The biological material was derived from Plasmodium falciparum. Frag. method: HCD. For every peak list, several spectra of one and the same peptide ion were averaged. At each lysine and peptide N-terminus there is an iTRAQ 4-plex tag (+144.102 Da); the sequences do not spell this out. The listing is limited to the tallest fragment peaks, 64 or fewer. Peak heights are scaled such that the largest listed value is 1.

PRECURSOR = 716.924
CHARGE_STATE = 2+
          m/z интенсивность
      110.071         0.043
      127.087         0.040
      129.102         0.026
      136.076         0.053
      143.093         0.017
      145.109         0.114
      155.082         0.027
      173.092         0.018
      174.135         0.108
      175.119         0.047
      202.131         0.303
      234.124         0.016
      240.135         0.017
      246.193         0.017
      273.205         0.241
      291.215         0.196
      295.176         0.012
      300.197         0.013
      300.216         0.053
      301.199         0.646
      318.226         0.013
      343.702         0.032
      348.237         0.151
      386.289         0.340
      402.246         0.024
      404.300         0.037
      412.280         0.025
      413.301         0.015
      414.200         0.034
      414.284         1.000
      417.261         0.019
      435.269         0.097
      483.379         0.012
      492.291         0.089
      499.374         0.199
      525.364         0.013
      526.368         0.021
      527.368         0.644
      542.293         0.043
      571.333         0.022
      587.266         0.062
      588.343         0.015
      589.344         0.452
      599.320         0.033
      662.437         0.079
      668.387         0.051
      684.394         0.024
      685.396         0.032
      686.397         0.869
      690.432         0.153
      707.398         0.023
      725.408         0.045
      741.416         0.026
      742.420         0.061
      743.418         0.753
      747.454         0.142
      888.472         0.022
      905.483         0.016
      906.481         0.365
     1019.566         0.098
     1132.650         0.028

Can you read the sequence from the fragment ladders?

Precursor m/z = 716.924, charge = 2+, neutral mass = 1431.833 Da.

For the y series, read from the C-terminus and start from water plus a proton (19.018):
y1 291.215: +272.197 = K(+144.10)
y2 348.237: +57.022 = G
y3 435.269: +87.032 = S
y4 492.291: +57.022 = G
y5 589.344: +97.053 = P
y6 686.397: +97.053 = P
y7 743.418: +57.021 = G
y8 906.481: +163.063 = Y
y9 1019.566: +113.085 = L/I
y10 1132.650: +113.084 = L/I
Last y -> MH+ (whole peptide): 300.19 = possibly R, or G + V, after taking off the terminal +144.10 (order not shown)

From the N-terminus, the b series, with one proton (1.007) as its origin:
b1 202.131: +201.124 = G with the terminal +144.10
b2 301.199: +99.068 = V
b3 414.284: +113.085 = L/I
b4 527.368: +113.084 = L/I
b5 690.432: +163.064 = Y
b6 747.454: +57.022 = G

GVLLYGPPGSGK is the matched peptide, and its calculated mass is 1431.833 Da. The steps do not tell L from I, so the letters chosen there are not shown by the ladders.

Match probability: 0.99
Peaks accounted for: 127.087: int GP-28 | 136.076: imm. Y | 145.109: whole tag | 155.082: int GP | 174.135: a1 | 202.131: b1 | 273.205: a2 | 291.215: y1 | 301.199: b2 | 343.702: y6^2 | 348.237: y2 | 386.289: a3 | 414.284: b3 | 417.261: y3-18 | 435.269: y3 | 492.291: y4 | 499.374: a4 | 527.368: b4 | 571.333: y5-18 | 589.344: y5 | 662.437: a5 | 668.387: y6-18 | 686.397: y6 | 690.432: b5 | 725.408: y7-18 | 743.418: y7 | 747.454: b6 | 888.472: y8-18 | 906.481: y8 | 1019.566: y9 | 1132.650: y10